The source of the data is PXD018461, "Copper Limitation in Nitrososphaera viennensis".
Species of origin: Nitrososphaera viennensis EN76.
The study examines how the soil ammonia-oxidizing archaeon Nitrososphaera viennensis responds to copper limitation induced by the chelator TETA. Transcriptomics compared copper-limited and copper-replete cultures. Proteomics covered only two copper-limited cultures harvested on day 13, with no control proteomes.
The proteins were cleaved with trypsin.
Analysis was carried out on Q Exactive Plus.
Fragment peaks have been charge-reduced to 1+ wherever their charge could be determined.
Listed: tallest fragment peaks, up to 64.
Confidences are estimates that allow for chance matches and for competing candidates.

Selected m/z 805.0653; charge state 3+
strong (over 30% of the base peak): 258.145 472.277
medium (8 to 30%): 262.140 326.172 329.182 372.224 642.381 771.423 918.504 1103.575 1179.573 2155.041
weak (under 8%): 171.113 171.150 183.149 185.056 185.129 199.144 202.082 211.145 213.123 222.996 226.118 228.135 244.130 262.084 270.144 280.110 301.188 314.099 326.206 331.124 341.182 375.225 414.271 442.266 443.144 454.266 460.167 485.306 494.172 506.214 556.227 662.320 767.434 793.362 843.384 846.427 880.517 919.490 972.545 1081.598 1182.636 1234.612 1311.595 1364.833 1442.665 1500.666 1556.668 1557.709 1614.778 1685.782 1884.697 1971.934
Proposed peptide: TGVAISSIKDMMTC(+57.02)FEGIPLDK
Chance of being right: 0.99
Mass error: +0.1 ppm; Intensity explained: 71%; Bonds covered: 13 of 21; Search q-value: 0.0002; From protein: Methylmalonyl-CoA mutase, large subunit (mut, A0A060HUM7); Residues: 115-136; Protein's organism: Nitrososphaera viennensis; Precursor neutral mass: 2412.174 Da; Order not fixed by the main ion series: T1-V3, S6-K9, T13-C14, G17-I18, D21-K22
Assigned peaks:
171.113	internal-VA
183.149	internal-IP-CO
185.129	internal-AI
211.145	internal-IP
228.135	internal-GVA
244.130	y2-H2O
258.145	b3
262.084	internal-TC(+57.02)
262.140	y2
301.188	a4
326.172	internal-PLD
329.182	b4
375.225	y3
414.271	a5
442.266	b5
454.266	y4-H2O
472.277	y4
494.172	internal-C(+57.02)FEG
506.214	internal-KDMM
642.381	y6
771.423	y7
918.504	y8
972.545	b10
1103.575	b11
1179.573	y10
1234.612	b12
1556.668	y13
1971.934	y17